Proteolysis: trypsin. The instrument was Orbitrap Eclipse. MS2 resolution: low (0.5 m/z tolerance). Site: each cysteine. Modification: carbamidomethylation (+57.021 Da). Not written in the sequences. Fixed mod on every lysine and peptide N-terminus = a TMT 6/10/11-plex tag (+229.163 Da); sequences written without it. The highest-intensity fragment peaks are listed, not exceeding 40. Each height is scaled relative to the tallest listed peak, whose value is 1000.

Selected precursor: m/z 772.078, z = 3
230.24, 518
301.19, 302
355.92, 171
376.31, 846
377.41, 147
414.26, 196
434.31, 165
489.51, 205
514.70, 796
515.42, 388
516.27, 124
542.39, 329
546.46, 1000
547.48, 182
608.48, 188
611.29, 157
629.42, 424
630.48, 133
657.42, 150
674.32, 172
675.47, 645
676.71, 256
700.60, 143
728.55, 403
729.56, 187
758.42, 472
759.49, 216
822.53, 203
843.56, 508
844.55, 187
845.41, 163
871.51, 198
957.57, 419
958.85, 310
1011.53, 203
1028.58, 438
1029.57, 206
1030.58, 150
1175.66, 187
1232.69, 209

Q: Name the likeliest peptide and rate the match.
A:
* ALQSVDNAFGM[+15.9949]LM[+15.9949]EGLK (prob. 99%)

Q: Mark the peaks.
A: 301.19 (b1), 376.31 (y1), 377.41 (y1 M+1), 414.26 (b2), 489.51 (y2), 514.70 (b8²⁺), 542.39 (b3), 546.46 (y3), 547.48 (y3 M+1), 629.42 (b4), 630.48 (b4 M+1), 657.42 (y4-H2O), 675.47 (y4), 700.60 (a5), 728.55 (b5), 729.56 (b5 M+1), 822.53 (y5), 843.56 (b6 or y13²⁺), 957.57 (b7), 1011.53 (b8-NH3), 1028.58 (b8), 1029.57 (b8 M+1), 1175.66 (b9), 1232.69 (b10)

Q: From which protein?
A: Ectonucleotide pyrophosphatase/phosphodiesterase family member 3 (Enpp3, Q6DYE8), residues 341 to 357.

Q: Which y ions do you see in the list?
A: y1, y2, y3, y4 and y5.